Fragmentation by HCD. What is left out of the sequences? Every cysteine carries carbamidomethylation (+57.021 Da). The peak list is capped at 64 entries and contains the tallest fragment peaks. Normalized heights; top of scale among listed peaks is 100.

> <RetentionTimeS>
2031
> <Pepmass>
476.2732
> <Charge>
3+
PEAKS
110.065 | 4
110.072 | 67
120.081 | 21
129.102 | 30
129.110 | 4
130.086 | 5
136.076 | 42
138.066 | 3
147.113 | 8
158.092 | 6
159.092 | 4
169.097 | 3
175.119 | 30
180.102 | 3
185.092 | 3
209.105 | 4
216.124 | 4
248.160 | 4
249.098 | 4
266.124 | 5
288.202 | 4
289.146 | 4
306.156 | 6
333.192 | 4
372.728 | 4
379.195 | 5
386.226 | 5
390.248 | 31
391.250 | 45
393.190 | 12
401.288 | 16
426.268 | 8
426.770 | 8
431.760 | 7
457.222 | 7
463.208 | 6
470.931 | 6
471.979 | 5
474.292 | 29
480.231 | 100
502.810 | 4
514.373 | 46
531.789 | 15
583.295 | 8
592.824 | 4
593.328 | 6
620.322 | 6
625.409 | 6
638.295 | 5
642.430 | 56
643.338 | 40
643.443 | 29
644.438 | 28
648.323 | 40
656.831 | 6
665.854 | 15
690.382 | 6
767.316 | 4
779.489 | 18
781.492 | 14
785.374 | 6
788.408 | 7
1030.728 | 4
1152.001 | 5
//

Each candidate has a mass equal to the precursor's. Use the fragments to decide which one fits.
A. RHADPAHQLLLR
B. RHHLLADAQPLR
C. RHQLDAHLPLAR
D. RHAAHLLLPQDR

Best fit: A
Matched b and y ions: 14 for A, 2 for B, 1 for C and 1 for D.

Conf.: almost certain, 99%
Marked peaks: b4+ at 480.231; immonium H at 110.072; y5+ at 642.430; y4+ at 514.373; b6+ at 648.323; y6++ at 390.248; y1+ at 175.119; y8++ at 474.292; y6+ at 779.489; y3+ at 401.288; b7++ at 393.190; b8++ at 457.222; y1-NH3+ at 158.092; b7+ at 785.374; y5-NH3+ at 625.409; a6+ at 620.322; int PAH at 306.156; b4-NH3+ at 463.208; int HQ at 266.124; y2+ at 288.202; int HA at 209.105; b5++ at 289.146; int PA at 169.097